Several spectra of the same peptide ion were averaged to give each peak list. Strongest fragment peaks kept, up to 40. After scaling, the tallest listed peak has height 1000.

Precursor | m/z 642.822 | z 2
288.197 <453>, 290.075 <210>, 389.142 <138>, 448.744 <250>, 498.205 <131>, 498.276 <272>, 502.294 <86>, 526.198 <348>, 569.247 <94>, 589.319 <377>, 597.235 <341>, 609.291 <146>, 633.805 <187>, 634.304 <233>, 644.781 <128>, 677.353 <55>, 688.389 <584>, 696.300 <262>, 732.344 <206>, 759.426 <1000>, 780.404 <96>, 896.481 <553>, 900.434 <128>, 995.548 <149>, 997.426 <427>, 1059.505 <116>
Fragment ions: 759.426 (y7); 688.389 (y6); 896.481 (y8); 288.197 (y2); 997.426 (b9); 589.319 (y5); 526.198 (b4); 597.235 (b5); 498.276 (y9^2+); 696.300 (b6); 448.744 (y8^2+); 634.304 (p-NH3^2+); 290.075 (b2); 633.805 (p-H2O^2+); 995.548 (y9); 389.142 (b3); 498.205 (a4); 569.247 (a5); 502.294 (y4)
Candidate: C(+57.02)EVHAVSVDLR
Probability correct: 99%
Chemical formula: C53H89N17O18S | Calculated mass: 1283.6292 Da | Matched intensity: 87% | Bonds covered: 7 of 10 | Order taken from the database: C1-E2, V8-D9, L10-R11

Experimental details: Taxon: Zea mays. Note that fragmentation was by CID.